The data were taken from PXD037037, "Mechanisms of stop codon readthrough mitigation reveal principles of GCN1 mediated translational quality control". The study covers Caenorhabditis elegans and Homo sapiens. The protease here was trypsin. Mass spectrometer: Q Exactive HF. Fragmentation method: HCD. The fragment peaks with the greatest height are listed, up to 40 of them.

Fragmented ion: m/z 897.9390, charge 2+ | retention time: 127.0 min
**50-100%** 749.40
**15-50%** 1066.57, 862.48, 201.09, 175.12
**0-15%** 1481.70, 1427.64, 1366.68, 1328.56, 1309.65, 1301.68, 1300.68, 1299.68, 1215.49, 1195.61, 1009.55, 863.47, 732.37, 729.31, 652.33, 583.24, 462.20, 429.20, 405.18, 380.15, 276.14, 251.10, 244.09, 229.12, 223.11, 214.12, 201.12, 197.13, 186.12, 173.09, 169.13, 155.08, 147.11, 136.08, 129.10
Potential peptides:
1) AELDGNEGFIPSNYIR | confident, 99%
Precursor error: +2.8 ppm
Share of listed intensity explained: 71%
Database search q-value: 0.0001
Organism: Caenorhabditis elegans
Fragment annotation: 136.08 imm Y, 173.09 a(2)+, 175.12 y(1)+, 201.09 b(2)+, 201.12 int(LD-CO), 229.12 int(LD), 244.09 int(NE), 429.20 b(4)+, 462.20 int(PSNY), 583.24 b(6)-NH3+, 729.31 b(7)+, 732.37 y(6)-NH3+, 749.40 y(6)+, 862.48 y(7)+, 1009.55 y(8)+, 1066.57 y(9)+, 1195.61 y(10)+, 1309.65 y(11)+, 1366.68 y(12)+, 1481.70 y(13)+